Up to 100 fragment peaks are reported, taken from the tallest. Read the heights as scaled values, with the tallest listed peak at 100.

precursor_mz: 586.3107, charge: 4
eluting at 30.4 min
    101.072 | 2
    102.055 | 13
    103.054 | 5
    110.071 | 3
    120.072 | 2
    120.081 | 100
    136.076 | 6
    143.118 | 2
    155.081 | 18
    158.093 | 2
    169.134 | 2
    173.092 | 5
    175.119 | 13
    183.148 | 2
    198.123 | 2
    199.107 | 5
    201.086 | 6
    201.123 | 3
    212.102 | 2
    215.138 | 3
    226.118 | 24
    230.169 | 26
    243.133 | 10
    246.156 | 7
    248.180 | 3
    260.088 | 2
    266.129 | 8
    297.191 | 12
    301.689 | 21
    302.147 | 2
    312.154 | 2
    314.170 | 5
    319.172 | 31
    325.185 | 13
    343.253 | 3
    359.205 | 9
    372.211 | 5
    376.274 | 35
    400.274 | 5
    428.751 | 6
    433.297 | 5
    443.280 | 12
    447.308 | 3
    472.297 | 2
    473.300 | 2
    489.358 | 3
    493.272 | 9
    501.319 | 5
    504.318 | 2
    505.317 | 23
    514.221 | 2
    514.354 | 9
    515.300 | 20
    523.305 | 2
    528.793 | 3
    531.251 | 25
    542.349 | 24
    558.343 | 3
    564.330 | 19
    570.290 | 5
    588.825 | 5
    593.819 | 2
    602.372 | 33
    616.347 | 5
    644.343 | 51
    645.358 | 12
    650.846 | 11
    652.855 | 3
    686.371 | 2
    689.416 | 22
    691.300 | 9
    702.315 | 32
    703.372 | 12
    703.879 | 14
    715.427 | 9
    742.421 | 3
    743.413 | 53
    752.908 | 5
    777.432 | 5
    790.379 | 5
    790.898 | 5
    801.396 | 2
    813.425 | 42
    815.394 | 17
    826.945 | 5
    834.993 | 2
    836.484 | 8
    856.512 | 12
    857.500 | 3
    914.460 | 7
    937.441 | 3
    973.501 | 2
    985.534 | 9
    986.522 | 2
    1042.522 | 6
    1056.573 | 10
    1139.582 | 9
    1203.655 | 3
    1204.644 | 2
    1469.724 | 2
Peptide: (+229.16)-VADEVIEAFPGAVLGNPDGSR [0.99]
Intensity explained: 52% | Order not fixed by the main ion series: V1-A2, I6-E7, G11-A12, G15-N16, P17-D18, G19-S20
Assignments: 175.119 y_1+ | 319.172 y_3+ | 531.251 y_5+ | 266.129 y_5++ | 702.315 y_7+ | 815.394 y_8+ | 914.460 y_9+ | 1042.522 y_11+ | 1139.582 y_12+ | 570.290 y_12++ | 400.274 b_2+ | 515.300 b_3+ | 644.343 b_4+ | 743.413 b_5+ | 985.534 b_7+ | 1056.573 b_8+ | 1203.655 b_9+ | 158.093 y_1-NH3+ | 302.147 y_3-NH3+ | 514.221 y_5-NH3+ | 616.347 a_4+ | 155.081 int. PG | 173.092 int. EA-CO | 201.086 int. EA | 212.102 int. NP | 215.138 int. IE-CO | 226.118 int. PGA | 243.133 int. IE | 260.088 int. DGS | 314.170 int. IEA | 325.185 int. PGAV | 102.055 imm. E | 120.081 imm. F | 230.169 cleaved tag

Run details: Sampled organism(s): Qipengyuania flava. Conditions of this sample: strain: 21-3; genome: CP032228; material: cells; genotype: wild type; medium: 2216E marine broth in artificial seawater. The protein sample was treated with trypsin for digestion. MS2 spectra: HCD, acquired on Q Exactive Plus.